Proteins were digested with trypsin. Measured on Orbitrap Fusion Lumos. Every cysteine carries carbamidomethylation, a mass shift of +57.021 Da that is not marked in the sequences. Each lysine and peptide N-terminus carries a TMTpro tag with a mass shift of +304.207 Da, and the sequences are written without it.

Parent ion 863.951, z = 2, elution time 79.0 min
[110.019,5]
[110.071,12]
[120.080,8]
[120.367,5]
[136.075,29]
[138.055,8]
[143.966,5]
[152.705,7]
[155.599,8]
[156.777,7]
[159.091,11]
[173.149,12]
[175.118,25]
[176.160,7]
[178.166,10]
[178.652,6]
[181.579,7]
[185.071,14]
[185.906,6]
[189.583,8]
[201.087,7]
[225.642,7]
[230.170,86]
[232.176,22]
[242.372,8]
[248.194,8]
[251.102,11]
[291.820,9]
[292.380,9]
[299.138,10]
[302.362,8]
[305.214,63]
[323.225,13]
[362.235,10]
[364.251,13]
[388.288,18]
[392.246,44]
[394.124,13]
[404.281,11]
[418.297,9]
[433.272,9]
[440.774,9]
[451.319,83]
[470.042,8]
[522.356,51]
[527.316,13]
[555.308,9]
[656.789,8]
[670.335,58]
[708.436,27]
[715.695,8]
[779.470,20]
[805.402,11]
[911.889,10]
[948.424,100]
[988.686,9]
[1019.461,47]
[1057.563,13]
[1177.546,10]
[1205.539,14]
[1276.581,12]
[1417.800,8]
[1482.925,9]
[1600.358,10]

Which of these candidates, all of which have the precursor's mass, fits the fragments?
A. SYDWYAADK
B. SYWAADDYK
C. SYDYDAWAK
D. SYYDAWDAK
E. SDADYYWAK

Best fit: C

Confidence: 99%
Peaks accounted for: [(451.319, "y1"), (522.356, "y2"), (708.436, "y3"), (779.470, "y4"), (1057.563, "y6"), (392.246, "b1"), (555.308, "b2"), (670.335, "b3"), (948.424, "b5"), (1019.461, "b6"), (1205.539, "b7"), (1276.581, "b8"), (364.251, "a1"), (527.316, "a2"), (1177.546, "a7"), (394.124, "int. DYD"), (136.075, "imm Y"), (159.091, "imm W"), (305.214, "tag ion")]